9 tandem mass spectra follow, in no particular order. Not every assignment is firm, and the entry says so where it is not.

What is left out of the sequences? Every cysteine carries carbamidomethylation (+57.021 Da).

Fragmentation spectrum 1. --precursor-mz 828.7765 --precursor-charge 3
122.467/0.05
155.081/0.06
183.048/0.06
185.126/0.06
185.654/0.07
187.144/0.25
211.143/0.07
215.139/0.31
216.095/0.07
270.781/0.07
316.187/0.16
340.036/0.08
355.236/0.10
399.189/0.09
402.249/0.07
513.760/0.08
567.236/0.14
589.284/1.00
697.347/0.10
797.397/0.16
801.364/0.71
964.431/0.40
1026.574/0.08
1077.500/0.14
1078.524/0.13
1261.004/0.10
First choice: TITPIPITEISQIIYPDPESEK (fairly confident)
PTMs: none
Molecular formula: C113H182N24O38
Mass error: +1.2 ppm
Share of listed intensity explained: 68%
Annotated peaks: a_2 (187.14); int. PI (211.14); b_2 (215.14); b_3 (316.19); int. QII (355.24); y_5 (589.28); y_7 (801.36); y_8 (964.43); y_9 (1077.50)

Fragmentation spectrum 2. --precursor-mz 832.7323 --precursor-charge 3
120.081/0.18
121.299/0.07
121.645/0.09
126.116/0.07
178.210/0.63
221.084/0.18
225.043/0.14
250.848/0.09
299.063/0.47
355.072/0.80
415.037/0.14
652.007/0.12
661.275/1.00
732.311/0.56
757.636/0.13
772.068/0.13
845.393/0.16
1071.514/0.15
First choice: QLFIGQENGTVSEFTLAPDCNR (tentative)
Annotated peaks: imm(F) (120.08); y_5 (661.28); y_6 (732.31); y_7 (845.39); b_10-NH3 (1071.51)

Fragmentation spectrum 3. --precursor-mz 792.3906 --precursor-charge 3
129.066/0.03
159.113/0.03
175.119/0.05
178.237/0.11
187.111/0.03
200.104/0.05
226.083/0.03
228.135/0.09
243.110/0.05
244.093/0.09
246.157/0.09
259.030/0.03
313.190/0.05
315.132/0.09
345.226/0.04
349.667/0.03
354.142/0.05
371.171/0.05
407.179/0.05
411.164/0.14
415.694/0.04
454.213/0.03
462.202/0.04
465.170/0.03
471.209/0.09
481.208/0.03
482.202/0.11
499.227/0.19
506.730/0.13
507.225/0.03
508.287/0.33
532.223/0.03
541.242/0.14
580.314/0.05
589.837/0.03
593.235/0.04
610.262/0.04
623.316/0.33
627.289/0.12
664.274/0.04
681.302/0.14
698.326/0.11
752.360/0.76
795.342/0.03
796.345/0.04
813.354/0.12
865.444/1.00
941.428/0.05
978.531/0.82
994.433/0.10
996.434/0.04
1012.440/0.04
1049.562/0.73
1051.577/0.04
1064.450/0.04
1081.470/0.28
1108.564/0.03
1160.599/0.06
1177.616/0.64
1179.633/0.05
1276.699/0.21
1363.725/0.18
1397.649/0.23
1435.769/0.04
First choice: QNQGAQADQASVQALLEDYVAR (confident)
PTMs: none
Molecular formula: C99H159N31O37
Mass error: -0.6 ppm
Share of listed intensity explained: 85%
Annotated peaks: int. GA (129.07); y_1 (175.12); int. AQ (200.10); b_2-NH3 (226.08); int. VQ (228.14); b_2 (243.11); int. DQ (244.09); y_2 (246.16); int. QAL (313.19); int. QAD (315.13); y_3 (345.23); b_3-NH3 (354.14); b_3 (371.17); b_4-NH3 (411.16); b_5-NH3 (482.20); b_5 (499.23); y_4 (508.29); y_10-H2O^2 (580.31); b_6-NH3 (610.26); y_5 (623.32); b_6 (627.29); b_7-NH3 (681.30); b_7 (698.33); y_6 (752.36); b_8-H2O (795.34); b_8 (813.35); y_7 (865.44); y_8 (978.53); b_10-H2O (994.43); b_10 (1012.44); y_9 (1049.56); b_11-H2O (1081.47); y_10-NH3 (1160.60); y_10 (1177.62); y_11 (1276.70); y_12 (1363.73); b_14 (1397.65)

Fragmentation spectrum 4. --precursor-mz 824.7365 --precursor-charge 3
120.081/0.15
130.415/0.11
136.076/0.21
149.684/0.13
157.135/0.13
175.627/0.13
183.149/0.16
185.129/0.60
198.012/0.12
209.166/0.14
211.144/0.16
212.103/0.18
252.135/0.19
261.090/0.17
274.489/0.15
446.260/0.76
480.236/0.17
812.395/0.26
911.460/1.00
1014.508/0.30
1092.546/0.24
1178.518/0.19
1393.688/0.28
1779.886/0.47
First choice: LAMETFGVTEGGGGKLDSFEPTTK (fairly confident)
PTMs: none
Molecular formula: C108H170N26O38S
Mass error: -0.5 ppm
Share of listed intensity explained: 49%
Annotated peaks: imm(F) (120.08); a_2 (157.14); b_2 (185.13); int. ME (261.09); y_4 (446.26); y_16^2 (812.40); y_20^2 (1014.51); y_14 (1393.69); y_18 (1779.89)

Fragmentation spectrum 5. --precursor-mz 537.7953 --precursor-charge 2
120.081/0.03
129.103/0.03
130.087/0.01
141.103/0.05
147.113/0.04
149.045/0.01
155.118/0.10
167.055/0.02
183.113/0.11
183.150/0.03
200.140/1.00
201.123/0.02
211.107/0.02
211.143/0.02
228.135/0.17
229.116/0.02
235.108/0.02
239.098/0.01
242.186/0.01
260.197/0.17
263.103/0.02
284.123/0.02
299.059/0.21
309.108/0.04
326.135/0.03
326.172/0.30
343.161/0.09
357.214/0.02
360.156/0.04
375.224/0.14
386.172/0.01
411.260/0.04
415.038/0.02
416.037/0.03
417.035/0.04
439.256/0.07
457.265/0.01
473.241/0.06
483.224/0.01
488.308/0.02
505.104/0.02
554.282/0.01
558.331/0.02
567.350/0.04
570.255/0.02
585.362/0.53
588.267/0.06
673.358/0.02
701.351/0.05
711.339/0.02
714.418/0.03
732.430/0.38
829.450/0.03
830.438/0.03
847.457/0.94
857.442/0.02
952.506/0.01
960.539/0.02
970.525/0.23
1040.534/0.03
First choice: NIDFPIDLK (confident)
PTMs: none
Molecular formula: C50H79N11O15
Mass error: +0.3 ppm
Share of listed intensity explained: 78%
Annotated peaks: imm(F) (120.08); y_1-H2O (129.10); y_1-NH3 (130.09); y_1 (147.11); int. PI-CO (183.15); a_2 (200.14); int. ID-CO (201.12); b_2-NH3 (211.11); int. PI (211.14); b_2 (228.14); int. ID (229.12); int. DF-CO (235.11); y_2-H2O (242.19); y_2 (260.20); int. DF (263.10); b_3-NH3 (326.14); int. PID (326.17); b_3 (343.16); y_3-H2O (357.21); int. DFP (360.16); y_3 (375.22); int. PIDL (439.26); int. IDFP (473.24); y_4 (488.31); y_5-H2O (567.35); b_5-NH3 (570.26); y_5 (585.36); y_6-H2O (714.42); y_6 (732.43); y_7-H2O (829.45); y_7-NH3 (830.44); y_7 (847.46); y_8 (960.54)

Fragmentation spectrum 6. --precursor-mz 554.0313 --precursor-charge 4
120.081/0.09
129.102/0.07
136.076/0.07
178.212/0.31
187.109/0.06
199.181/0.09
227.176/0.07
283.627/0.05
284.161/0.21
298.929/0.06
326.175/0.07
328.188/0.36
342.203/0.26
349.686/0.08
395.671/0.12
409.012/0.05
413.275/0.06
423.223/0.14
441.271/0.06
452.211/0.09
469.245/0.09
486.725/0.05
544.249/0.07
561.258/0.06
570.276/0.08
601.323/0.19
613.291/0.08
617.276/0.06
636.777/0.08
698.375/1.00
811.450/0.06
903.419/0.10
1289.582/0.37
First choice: RSHDM(ox)FLSNQGLLPPIDEK (fairly confident)
PTMs: oxidation on M5
Molecular formula: C96H153N27O31S
Mass error: +0.7 ppm
Share of listed intensity explained: 57%
Annotated peaks: imm(F) (120.08); y_1-H2O (129.10); int. LL-CO (199.18); int. LL (227.18); int. PID (326.18); y_6^2 (349.69); b_6^2 (395.67); int. PPID (423.22); b_7^2 (452.21); b_8-H2O^2 (486.73); y_5 (601.32); b_11-NH3^2 (636.78); y_6 (698.38); y_7 (811.45); b_7 (903.42); b_11 (1289.58)

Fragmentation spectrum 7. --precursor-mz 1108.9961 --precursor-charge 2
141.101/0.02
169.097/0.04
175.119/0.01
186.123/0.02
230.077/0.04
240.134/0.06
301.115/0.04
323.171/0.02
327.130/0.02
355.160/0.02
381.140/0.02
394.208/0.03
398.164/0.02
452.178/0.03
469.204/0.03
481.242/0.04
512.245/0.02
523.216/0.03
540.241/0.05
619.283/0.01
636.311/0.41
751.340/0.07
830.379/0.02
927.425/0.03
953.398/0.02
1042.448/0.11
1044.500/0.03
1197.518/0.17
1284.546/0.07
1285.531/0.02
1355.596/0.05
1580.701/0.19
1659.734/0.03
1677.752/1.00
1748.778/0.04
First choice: DNAPAAPPQASPFSDDPNSYR (confident)
PTMs: none
Molecular formula: C95H137N27O35
Mass error: +0.3 ppm
Share of listed intensity explained: 92%
Annotated peaks: int. AP-CO (141.10); int. AP (169.10); y_1 (175.12); b_2 (230.08); int. APA (240.13); b_3 (301.12); int. PPQ (323.17); int. DPN (327.13); b_4-NH3 (381.14); int. APPQ (394.21); b_4 (398.16); b_5-NH3 (452.18); b_5 (469.20); int. PPQAS (481.24); a_6 (512.25); b_6-NH3 (523.22); b_6 (540.24); b_7-H2O (619.28); y_5 (636.31); y_6 (751.34); y_15-H2O^2 (830.38); y_8 (953.40); y_10 (1197.52); y_11 (1284.55); y_12 (1355.60); y_14 (1580.70); y_15-H2O (1659.73); y_15 (1677.75); y_16 (1748.78)

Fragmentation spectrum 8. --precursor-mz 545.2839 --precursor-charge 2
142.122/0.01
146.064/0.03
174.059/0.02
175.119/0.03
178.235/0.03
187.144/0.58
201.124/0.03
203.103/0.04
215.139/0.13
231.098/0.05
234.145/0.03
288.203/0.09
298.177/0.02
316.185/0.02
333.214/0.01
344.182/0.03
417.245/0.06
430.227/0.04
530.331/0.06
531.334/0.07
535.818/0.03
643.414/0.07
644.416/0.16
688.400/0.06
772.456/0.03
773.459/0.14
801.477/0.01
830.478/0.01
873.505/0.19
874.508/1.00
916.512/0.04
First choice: (ac)-MDINQLVSK (fairly confident)
PTMs: acetylation on the N-terminus
Molecular formula: C46H80N12O16S
Mass error: -0.3 ppm
Share of listed intensity explained: 11%
Annotated peaks: a_1 (146.06); b_1 (174.06); y_4-NH3^2 (215.14); y_2 (234.15); y_3-NH3 (316.19); y_3 (333.21); y_6 (688.40); y_7 (801.48); y_8 (916.51)

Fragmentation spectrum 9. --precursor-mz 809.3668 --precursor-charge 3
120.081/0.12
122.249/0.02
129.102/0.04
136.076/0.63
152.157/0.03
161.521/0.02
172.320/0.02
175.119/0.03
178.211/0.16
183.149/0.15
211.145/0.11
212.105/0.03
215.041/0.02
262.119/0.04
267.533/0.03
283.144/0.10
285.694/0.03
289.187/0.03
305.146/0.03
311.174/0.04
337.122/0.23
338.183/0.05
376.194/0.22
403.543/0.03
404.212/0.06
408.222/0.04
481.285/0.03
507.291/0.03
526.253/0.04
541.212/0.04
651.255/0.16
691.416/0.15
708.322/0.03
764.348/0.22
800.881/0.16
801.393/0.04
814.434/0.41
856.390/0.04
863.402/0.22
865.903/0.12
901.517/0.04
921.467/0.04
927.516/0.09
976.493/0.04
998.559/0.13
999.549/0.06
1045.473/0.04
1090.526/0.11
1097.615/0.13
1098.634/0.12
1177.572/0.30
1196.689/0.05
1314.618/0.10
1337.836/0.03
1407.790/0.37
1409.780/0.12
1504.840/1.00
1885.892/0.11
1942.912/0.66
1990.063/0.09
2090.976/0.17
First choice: (ac)-MYFGGVEGGATHSNLVICDGSGR (confident)
PTMs: acetylation on the N-terminus
Molecular formula: C102H156N30O35S2
Mass error: -0.2 ppm
Share of listed intensity explained: 45%
Annotated peaks: imm(F) (120.08); imm(Y) (136.08); y_1 (175.12); int. FGG (262.12); b_2 (337.12); y_4 (376.19); b_4 (541.21); y_6 (651.26); y_7 (764.35); y_16^2 (800.88); y_17-H2O^2 (856.39); y_8 (863.40); y_9 (976.49); y_21^2 (1045.47); y_10 (1090.53); y_11 (1177.57); y_12 (1314.62); y_19 (1885.89); y_20 (1942.91)

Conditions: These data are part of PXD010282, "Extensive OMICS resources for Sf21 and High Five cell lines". The study covers Spodoptera frugiperda and Trichoplusia ni. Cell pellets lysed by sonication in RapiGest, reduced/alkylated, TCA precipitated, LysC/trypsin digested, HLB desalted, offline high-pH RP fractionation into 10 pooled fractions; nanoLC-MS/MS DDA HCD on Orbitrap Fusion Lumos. The digestion used trypsin. Fragments with a clear isotope pattern were recalculated as singly charged ions.